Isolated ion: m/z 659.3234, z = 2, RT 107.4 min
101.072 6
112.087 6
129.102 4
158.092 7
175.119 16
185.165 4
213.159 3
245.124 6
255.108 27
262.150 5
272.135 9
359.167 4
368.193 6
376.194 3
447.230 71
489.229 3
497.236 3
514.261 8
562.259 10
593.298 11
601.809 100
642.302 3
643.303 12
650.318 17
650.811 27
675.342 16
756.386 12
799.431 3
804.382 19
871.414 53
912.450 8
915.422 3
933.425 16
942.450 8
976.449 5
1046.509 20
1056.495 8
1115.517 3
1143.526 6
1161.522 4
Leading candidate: DRLEELDANSR
P(correct): 0.99
Mass error: +0.1 ppm | Cleavages seen: 10 of 10 | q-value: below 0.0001 | Source protein: Clathrin light chain (clta, Q6P937) | Organism: Danio rerio | Stretches of unproven order: none
Assigned peaks:
101.072 6 none
112.087 6 R-NH3 immonium
129.102 4 none
158.092 7 y1-NH3
175.119 16 y1
185.165 4 none
213.159 3 none
245.124 6 y2-NH3
255.108 27 b2-NH3
262.150 5 y2
272.135 9 b2
359.167 4 y3-NH3
368.193 6 b3-NH3
376.194 3 y3
447.230 71 y4
489.229 3 none
497.236 3 b4-NH3
514.261 8 b4
562.259 10 y5
593.298 11 y10-NH3^2+
601.809 100 y10^2+
642.302 3 none
643.303 12 b5
650.318 17 prec-H2O^2+
650.811 27 prec-NH3^2+
675.342 16 y6
756.386 12 b6
799.431 3 none
804.382 19 y7
871.414 53 b7
912.450 8 none
915.422 3 y8-H2O
933.425 16 y8
942.450 8 b8
976.449 5 none
1046.509 20 y9
1056.495 8 b9
1115.517 3 none
1143.526 6 b10
1161.522 4 none

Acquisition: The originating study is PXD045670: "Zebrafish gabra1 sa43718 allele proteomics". The sample derives from Danio rerio. Sample details: material: whole brain homogenate. The proteins were cleaved with trypsin. The mass spectrometer used for acquisition was Q Exactive.